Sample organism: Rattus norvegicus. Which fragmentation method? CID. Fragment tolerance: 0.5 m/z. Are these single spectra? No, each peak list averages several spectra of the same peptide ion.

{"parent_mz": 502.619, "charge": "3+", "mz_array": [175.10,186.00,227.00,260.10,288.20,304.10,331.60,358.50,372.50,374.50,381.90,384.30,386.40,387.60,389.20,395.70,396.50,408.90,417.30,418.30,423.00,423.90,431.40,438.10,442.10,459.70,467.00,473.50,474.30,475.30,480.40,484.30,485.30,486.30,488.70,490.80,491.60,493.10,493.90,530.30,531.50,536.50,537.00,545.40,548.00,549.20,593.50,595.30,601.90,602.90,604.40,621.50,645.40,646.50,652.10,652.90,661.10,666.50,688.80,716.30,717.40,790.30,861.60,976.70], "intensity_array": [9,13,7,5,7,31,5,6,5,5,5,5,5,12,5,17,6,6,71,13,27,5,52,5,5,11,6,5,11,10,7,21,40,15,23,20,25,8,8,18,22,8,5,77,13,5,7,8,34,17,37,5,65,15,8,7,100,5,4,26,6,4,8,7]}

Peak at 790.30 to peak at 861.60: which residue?
The step is 71.30; alanine (A) has residue mass 71.04 and matches it.

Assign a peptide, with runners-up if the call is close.
GQLLHQLADLIER, 99%

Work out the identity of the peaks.
175.10 [y1], 304.10 [y2], 417.30 [y3], 530.30 [y4], 645.40 [y5], 716.30 [y6], 548.00 [y9++], 604.40 [y10++], 661.10 [y11++], 186.00 [b2], 790.30 [b7], 395.70 [b7++], 861.60 [b8], 431.40 [b8++], 488.70 [b9++], 545.40 [b10++], 601.90 [b11++], 666.50 [b12++], 595.30 [y10-H2O++], 536.50 [b10-H2O++], 418.30 [y3 13C], 646.50 [y5 13C], 717.40 [y6 13C]

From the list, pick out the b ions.
b2, b7, b8, b9, b10, b11 and b12.